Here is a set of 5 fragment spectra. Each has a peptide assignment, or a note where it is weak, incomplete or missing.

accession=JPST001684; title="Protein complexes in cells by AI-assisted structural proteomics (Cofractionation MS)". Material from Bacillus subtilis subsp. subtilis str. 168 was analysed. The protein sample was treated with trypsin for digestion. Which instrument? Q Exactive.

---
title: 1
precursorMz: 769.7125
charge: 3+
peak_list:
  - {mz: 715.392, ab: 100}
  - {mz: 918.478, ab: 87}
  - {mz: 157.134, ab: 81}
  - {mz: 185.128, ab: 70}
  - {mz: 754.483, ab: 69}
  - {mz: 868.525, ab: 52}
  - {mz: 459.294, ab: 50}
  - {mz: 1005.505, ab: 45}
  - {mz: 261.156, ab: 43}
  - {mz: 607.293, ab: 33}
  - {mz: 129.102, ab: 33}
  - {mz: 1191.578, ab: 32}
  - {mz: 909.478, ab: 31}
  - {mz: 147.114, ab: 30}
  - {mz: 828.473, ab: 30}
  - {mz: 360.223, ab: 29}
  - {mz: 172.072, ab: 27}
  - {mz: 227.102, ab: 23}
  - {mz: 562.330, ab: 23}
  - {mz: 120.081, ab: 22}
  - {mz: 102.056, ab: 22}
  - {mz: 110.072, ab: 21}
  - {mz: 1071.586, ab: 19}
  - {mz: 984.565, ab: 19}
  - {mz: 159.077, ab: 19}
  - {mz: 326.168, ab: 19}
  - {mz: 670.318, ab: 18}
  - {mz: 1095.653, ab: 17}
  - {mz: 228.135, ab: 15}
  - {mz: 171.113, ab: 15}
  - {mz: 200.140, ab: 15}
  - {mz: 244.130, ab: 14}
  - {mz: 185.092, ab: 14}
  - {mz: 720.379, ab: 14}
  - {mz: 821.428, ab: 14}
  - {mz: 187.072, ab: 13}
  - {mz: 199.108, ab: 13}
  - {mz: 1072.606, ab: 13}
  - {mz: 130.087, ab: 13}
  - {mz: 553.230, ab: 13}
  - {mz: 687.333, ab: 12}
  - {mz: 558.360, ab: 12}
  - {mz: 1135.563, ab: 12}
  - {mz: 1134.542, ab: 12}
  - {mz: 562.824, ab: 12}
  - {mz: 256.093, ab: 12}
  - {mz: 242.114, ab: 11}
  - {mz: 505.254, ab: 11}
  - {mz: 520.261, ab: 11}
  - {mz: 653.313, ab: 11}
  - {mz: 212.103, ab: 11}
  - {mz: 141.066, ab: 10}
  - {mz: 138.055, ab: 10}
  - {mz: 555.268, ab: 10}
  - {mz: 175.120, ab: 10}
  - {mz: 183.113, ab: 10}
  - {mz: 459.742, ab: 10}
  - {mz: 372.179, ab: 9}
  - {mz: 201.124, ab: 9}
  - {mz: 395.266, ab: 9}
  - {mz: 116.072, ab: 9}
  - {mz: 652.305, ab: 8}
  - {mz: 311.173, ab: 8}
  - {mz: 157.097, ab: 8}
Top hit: NGTDSLVVAGTTGESPTLSTE[Methyl]EK [0.45] / NGTDSLVVAGTTGESPTLSTEE[Methyl]K [0.45]
The doubt is over which residue is modified.
From protein: 4-hydroxy-tetrahydrodipicolinate synthase (dapA, Q04796)
Position in protein: 35-57
Marked peaks (best match):
- y_8, 918.478
- y_9, 1005.505
- y_5, 607.293
- y_1-H2O, 129.102
- y_11, 1191.578
- y_1, 147.114
- b_2, 172.072
- Imm-E, 102.056
- int(VAG), 228.135
- y_6, 720.379
- y_7, 821.428
- y_1-NH3, 130.087
- b_7, 687.333
- y_10, 1134.542
- b_3-NH3, 256.093
- y_4, 520.261
- y_8++, 459.742

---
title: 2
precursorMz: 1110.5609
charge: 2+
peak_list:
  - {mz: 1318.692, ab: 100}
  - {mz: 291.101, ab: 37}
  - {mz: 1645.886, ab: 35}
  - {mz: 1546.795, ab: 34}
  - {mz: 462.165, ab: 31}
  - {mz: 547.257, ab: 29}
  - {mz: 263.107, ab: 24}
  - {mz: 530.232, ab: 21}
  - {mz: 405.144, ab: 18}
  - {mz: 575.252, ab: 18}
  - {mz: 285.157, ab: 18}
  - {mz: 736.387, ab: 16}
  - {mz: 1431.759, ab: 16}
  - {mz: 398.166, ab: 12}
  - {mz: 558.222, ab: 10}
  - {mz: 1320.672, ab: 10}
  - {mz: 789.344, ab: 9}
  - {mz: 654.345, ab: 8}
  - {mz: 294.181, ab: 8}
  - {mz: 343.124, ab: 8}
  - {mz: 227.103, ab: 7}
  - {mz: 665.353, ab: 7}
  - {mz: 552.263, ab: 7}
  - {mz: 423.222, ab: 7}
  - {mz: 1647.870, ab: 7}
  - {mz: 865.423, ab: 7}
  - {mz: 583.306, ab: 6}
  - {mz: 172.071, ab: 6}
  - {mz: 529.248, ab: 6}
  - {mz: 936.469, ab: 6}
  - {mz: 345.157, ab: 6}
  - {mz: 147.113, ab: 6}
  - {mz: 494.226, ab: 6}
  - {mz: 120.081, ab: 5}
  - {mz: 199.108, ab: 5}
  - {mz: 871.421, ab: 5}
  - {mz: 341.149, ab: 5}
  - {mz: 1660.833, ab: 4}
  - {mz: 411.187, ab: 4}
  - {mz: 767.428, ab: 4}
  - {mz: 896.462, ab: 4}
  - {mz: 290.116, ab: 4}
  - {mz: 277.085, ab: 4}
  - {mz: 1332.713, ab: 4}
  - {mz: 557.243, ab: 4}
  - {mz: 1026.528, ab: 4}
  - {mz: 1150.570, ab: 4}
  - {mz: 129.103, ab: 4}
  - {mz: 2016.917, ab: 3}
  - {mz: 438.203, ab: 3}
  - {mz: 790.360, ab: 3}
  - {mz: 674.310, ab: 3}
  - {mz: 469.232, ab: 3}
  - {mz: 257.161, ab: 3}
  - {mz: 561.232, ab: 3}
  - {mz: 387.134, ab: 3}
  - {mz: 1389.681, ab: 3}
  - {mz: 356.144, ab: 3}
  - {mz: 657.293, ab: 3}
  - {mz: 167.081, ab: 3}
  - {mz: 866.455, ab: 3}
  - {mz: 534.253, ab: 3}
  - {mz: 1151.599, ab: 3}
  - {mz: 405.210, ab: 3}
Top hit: M[Oxidation]E[Methyl]NGIVDLPATLAEALEEFK [0.90]
From protein: Glutamine synthetase (glnA, P12425)
Position in protein: 381-400
Marked peaks:
- y_12, 1318.692
- b_2, 291.101
- y_15, 1645.886
- y_14, 1546.795
- b_4, 462.165
- a_5, 547.257
- a_2, 263.107
- b_3, 405.144
- b_5, 575.252
- int(NGI), 285.157
- y_6, 736.387
- y_13, 1431.759
- b_4-CH4SO, 398.166
- b_5-NH3, 558.222
- b_7, 789.344
- y_2, 294.181
- b_2-CH4SO, 227.103
- y_5, 665.353
- y_4, 552.263
- y_3, 423.222
- y_7, 865.423
- int(PATLAE), 583.306
- int(NG), 172.071
- y_8, 936.469
- y_1, 147.113
- Imm-F, 120.081
- b_5-H2O, 557.243
- y_1-H2O, 129.103
- b_6, 674.310
- b_3-H2O, 387.134
- b_6-NH3, 657.293
- y_4-H2O, 534.253
- y_3-H2O, 405.210

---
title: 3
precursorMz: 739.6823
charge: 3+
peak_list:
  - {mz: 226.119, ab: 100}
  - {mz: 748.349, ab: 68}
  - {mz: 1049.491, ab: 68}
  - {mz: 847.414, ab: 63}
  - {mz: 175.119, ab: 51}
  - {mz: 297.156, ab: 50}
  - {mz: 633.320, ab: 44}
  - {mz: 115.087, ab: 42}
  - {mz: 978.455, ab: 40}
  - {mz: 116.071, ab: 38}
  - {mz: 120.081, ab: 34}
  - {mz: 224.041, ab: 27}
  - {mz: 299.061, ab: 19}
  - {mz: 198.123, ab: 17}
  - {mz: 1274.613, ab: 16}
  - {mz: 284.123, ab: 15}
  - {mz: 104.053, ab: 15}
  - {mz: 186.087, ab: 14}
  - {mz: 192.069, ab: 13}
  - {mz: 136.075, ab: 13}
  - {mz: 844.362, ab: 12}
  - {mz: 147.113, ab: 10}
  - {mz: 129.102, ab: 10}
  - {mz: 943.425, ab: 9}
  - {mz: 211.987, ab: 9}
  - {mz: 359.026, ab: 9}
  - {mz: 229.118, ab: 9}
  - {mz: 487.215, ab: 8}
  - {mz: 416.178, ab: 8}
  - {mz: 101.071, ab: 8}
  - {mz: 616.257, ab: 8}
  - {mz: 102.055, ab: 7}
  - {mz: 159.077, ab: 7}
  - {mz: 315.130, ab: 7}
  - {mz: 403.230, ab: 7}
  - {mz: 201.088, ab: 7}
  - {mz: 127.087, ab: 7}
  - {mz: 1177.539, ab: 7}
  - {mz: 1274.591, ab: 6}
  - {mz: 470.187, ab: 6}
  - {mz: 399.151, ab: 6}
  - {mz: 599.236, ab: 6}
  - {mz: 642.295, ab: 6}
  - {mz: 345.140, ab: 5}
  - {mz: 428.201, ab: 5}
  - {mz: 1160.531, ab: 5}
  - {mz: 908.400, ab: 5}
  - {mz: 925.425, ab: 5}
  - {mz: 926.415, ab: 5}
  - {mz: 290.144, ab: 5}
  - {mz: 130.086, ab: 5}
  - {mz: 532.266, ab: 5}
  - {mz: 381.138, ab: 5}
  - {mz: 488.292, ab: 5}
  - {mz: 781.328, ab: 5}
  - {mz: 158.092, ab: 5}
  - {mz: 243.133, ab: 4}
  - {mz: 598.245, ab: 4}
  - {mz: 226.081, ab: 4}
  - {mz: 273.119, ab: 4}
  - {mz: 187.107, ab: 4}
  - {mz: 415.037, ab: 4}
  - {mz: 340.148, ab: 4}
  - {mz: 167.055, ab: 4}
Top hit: ASE[Methyl]NAEIDVPQAMVDTELDR [0.90]
From protein: Trigger factor (tig, P80698)
Position in protein: 296-315
Marked peaks:
- int(PQ), 226.119
- y_6, 748.349
- y_9, 1049.491
- y_7, 847.414
- y_1, 175.119
- int(PQA), 297.156
- y_5, 633.320
- y_8, 978.455
- int(PQ-CO), 198.123
- y_11, 1274.613
- b_3-H2O, 284.123
- Imm-M, 104.053
- int(NA), 186.087
- b_8, 844.362
- int(ID), 229.118
- b_5, 487.215
- b_4, 416.178
- Imm-Q, 101.071
- b_6, 616.257
- Imm-E, 102.055
- b_2, 159.077
- int(NAE), 315.130
- y_3, 403.230
- int(AE), 201.088
- y_10, 1177.539
- b_5-NH3, 470.187
- b_4-NH3, 399.151
- b_6-NH3, 599.236
- int(PQAMVD), 642.295
- int(SE[Methyl]N), 345.140
- y_10-NH3, 1160.531
- b_9-H2O, 925.425
- b_9-NH3, 926.415
- y_2, 290.144
- y_4, 532.266
- y_1-NH3, 158.092
- int(EI), 243.133
- b_6-H2O, 598.245
- y_2-NH3, 273.119

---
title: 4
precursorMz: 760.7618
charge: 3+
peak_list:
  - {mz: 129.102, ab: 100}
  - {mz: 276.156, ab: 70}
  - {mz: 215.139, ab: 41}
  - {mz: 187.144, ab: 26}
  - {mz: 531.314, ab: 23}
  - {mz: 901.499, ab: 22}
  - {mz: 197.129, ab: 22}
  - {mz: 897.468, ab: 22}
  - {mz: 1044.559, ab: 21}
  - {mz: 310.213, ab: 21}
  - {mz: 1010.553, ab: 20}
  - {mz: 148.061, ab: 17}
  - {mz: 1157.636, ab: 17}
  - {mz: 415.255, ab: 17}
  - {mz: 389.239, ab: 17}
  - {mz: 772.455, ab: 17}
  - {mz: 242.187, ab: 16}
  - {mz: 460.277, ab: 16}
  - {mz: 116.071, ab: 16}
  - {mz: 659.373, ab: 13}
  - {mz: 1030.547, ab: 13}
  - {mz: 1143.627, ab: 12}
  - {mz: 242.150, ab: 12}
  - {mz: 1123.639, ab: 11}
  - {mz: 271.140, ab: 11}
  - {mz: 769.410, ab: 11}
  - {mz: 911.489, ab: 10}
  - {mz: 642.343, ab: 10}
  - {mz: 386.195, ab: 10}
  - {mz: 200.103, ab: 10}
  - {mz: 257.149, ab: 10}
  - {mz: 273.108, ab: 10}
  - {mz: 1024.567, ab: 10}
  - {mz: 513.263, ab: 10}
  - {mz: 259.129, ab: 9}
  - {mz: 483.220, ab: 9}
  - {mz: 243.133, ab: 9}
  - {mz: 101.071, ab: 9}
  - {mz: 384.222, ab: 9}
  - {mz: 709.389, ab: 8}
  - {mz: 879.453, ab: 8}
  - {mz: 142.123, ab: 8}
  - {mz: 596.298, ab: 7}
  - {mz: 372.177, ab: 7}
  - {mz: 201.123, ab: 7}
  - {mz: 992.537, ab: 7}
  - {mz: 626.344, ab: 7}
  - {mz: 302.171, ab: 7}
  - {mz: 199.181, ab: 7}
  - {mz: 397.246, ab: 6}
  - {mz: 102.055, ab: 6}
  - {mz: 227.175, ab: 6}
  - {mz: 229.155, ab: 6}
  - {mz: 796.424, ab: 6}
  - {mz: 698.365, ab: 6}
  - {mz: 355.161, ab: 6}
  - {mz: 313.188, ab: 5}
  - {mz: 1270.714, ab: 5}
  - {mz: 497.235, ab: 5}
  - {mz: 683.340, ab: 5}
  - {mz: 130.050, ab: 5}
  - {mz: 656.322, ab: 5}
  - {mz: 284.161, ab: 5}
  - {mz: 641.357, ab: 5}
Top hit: ITLSPEGAQLLLE[Methyl]EIQAALKE [0.85] / anything else [0.15]
From protein: Putative transition state regulator Abh (abh, P39758)
Position in protein: 72-92
Marked peaks:
- y_2, 276.156
- b_2, 215.139
- a_2, 187.144
- y_5, 531.314
- y_8, 901.499
- b_2-H2O, 197.129
- b_9, 897.468
- y_9, 1044.559
- b_3-H2O, 310.213
- b_10, 1010.553
- y_1, 148.061
- y_10, 1157.636
- b_4, 415.255
- y_3, 389.239
- y_7, 772.455
- int(LK), 242.187
- y_4, 460.277
- y_6, 659.373
- int(QL), 242.150
- b_11, 1123.639
- int(QAA), 271.140
- b_8, 769.410
- y_6-NH3, 642.343
- int(LE[Methyl]E), 386.195
- int(AQ), 200.103
- int(LE[Methyl]), 257.149
- int(E[Methyl]E), 273.108
- y_19-H2O++, 1024.567
- y_2-NH3, 259.129
- int(PEGAQ), 483.220
- int(EI), 243.133
- Imm-Q, 101.071
- int(IQAA), 384.222
- b_9-H2O, 879.453
- int(LS), 201.123
- b_10-H2O, 992.537
- int(TLS), 302.171
- int(LL-CO), 199.181
- b_4-H2O, 397.246
- Imm-E, 102.055
- int(LL), 227.175
- int(LE[Methyl]-CO), 229.155
- int(PEGA), 355.161
- int(AQL), 313.188
- y_1-H2O, 130.050
- int(TLS-H2O), 284.161
- b_6, 641.357

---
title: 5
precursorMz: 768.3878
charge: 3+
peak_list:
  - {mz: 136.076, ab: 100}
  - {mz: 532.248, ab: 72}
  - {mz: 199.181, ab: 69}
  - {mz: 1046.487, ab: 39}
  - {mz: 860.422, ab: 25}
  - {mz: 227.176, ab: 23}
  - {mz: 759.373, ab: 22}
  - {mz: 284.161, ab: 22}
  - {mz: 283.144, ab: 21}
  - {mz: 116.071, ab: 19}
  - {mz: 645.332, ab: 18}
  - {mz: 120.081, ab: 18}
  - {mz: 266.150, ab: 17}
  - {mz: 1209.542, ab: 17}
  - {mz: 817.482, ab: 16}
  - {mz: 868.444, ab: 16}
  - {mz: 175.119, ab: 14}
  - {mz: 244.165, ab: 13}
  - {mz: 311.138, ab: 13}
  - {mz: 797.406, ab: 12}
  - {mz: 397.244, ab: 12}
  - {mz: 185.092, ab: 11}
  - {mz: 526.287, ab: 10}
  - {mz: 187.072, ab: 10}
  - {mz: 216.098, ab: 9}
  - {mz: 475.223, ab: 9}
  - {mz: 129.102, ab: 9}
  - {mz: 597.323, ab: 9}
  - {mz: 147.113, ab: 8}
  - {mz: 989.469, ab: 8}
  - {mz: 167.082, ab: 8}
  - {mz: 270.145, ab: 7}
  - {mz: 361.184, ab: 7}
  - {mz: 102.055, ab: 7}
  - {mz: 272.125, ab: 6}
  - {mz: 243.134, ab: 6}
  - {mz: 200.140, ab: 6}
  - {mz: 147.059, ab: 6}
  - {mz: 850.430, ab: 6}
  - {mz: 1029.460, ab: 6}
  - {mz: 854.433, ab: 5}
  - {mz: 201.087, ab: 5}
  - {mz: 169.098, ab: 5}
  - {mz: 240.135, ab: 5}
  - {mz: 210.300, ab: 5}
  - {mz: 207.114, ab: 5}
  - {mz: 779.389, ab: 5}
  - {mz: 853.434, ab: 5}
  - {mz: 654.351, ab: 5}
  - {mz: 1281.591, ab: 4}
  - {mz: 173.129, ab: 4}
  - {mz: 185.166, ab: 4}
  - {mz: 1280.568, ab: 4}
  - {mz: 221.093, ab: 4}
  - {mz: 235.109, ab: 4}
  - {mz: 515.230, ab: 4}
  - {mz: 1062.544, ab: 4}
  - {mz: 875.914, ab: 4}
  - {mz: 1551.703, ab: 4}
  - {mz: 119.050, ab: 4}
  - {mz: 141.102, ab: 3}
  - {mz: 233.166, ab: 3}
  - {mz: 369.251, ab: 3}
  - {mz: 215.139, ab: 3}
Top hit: LIPSVLEAGE[Methyl]AYGETNIGNGER [0.70] / LIPSVLE[Methyl]AGEAYGETNIGNGER [0.15] / anything else [0.15]
The doubt is over which residue is modified.
From protein: Arginine--tRNA ligase (argS, P46906)
Position in protein: 103-124
Marked peaks (best match):
- Imm-Y, 136.076
- y_5, 532.248
- a_2, 199.181
- y_10, 1046.487
- y_8, 860.422
- b_2, 227.176
- y_7, 759.373
- int(PSV), 284.161
- y_6, 645.332
- int(PSV-H2O), 266.150
- y_11, 1209.542
- y_1, 175.119
- int(IPSV), 397.244
- int(PS), 185.092
- int(PSVLE), 526.287
- int(GE), 187.072
- int(TN), 216.098
- y_4, 475.223
- int(PSVLEA), 597.323
- y_9, 989.469
- int(PS-H2O), 167.082
- y_3, 361.184
- Imm-E, 102.055
- int(AGE[Methyl]), 272.125
- int(LE), 243.134
- y_10-NH3, 1029.460
- int(EA), 201.087
- int(AY-CO), 207.114
- int(YG), 221.093
- int(AY), 235.109
- y_15, 1551.703
- int(LE-CO), 215.139